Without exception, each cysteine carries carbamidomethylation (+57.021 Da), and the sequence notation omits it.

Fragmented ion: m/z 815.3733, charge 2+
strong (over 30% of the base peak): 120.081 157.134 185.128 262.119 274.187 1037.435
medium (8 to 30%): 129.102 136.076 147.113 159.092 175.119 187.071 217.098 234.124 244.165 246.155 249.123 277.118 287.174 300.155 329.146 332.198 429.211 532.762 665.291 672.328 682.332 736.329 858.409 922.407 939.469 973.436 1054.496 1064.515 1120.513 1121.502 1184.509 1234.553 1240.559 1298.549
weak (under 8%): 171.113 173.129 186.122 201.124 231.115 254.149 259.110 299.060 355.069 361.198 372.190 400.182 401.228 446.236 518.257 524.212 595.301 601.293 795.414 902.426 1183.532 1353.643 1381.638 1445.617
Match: ALFNFDWAM(ox)EDVR
P(correct): 0.99
Elemental formula: C74H104N18O22S; Monoisotopic mass: 1628.7293 Da; Precursor error: +1.7 ppm; Explained intensity: 61%; Protein: Zeta-carotene desaturase, chloroplastic/chromoplastic (ZDS, D8LJ40); Position in protein: 234-246; Residues whose order the peaks leave open: A1-L2, E10-D11
Labelled peaks:
120.081: immonium F
274.187: y2+
262.119: FN internal
157.134: a2+
185.128: b2+
1037.435: y8+
736.329: y6+
175.119: y1+
922.407: y7+
973.436: y8-CH4SO+
1184.509: y9+
858.409: y7-CH4SO+
665.291: y5+
1298.549: y10+
159.092: immonium W
672.328: y6-CH4SO+
234.124: FN-CO internal
1120.513: y9-CH4SO+
1234.553: y10-CH4SO+
332.198: b3+
429.211: b4-NH3+
372.190: y3-NH3+
518.257: y4+
446.236: b4+
1445.617: y11+
524.212: FNFD internal
601.293: y5-CH4SO+

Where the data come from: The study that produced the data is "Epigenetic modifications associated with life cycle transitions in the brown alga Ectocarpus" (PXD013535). The sample was obtained from Ectocarpus siliculosus. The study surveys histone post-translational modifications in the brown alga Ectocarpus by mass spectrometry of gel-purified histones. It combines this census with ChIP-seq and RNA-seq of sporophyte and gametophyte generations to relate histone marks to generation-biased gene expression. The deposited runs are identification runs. Enzyme: trypsin. Measured on Q Exactive HF-X (HCD).